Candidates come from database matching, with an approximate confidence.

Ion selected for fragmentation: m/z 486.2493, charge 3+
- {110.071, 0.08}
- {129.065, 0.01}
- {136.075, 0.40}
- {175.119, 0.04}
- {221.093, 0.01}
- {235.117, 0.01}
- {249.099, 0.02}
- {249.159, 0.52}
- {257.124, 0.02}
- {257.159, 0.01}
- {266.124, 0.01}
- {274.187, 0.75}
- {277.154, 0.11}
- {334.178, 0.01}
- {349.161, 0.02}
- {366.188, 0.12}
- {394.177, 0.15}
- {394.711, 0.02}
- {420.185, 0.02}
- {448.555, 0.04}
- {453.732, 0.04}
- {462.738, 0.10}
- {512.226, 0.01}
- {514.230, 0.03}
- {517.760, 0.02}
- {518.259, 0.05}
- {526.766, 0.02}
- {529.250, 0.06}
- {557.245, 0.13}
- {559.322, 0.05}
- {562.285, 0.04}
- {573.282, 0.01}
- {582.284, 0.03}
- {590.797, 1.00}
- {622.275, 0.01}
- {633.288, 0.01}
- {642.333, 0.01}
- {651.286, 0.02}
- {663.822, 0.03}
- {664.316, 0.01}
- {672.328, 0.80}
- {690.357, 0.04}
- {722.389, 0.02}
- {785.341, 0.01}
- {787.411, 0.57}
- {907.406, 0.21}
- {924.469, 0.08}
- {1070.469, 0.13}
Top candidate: IYGAQHPMGLDVR
Match probability: 0.99
Also possible: none
Molecular formula: C64H101N19O18S; Error: -2.2 ppm; Cleavages seen: 10 of 12; Neutral mass: 1455.726 Da; Order taken from the database: G9-D11
Fragment assignments: 110.071 (immonium H), 129.065 (GA internal), 136.075 (immonium Y), 175.119 (y1), 221.093 (YG internal), 235.117 (HP internal), 249.159 (a2), 257.124 (GAQ internal), 257.159 (y2-NH3), 266.124 (QH internal), 274.187 (y2), 277.154 (b2), 334.178 (b3), 420.185 (YGAQ internal), 448.555 (y12+++), 453.732 (y8-H2O++), 462.738 (y8++), 514.230 (PMGLD internal), 517.760 (y9-H2O++), 518.259 (y9-NH3++), 526.766 (y9++), 559.322 (y5), 562.285 (y10++), 582.284 (y11-NH3++), 590.797 (y11++), 672.328 (y12++), 690.357 (y6), 787.411 (y7), 924.469 (y8)

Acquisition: Experimental condition: run type: standard. Fragmentation used: HCD. Material: synthetic peptides.